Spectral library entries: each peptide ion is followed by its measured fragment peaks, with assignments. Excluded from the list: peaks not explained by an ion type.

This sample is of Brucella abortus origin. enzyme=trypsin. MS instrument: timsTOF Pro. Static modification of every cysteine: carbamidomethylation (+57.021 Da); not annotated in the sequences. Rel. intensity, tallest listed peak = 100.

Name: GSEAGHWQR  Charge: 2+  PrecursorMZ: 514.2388
433.203 / 9 = y7-H2O++
442.213 / 18 = y7++
485.731 / 19 = y8++
489.253 / 11 = y3
683.337 / 46 = y5
754.376 / 16 = y6
883.413 / 12 = y7
1027.475 / 100 = parent
Confidence: 99%

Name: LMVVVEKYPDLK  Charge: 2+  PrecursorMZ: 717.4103
245.133 / 11 = b2
260.196 / 10 = y2
344.198 / 22 = b3
375.224 / 3 = y3
415.273 / 13 = a4
443.271 / 13 = b4
472.274 / 26 = y4
520.278 / 4 = internal VEKY
542.334 / 4 = b5
586.339 / 5 = y10-H2O++
635.343 / 16 = y5
660.865 / 13 = y11++
671.380 / 5 = b6
763.430 / 3 = y6
874.454 / 4 = y7-H2O
892.471 / 23 = y7
944.518 / 6 = b8-H2O
962.531 / 6 = b8
991.552 / 23 = y8
1090.615 / 51 = y9
1174.614 / 14 = b10
1189.681 / 22 = y10
1433.806 / 100 = parent
Confidence: 99%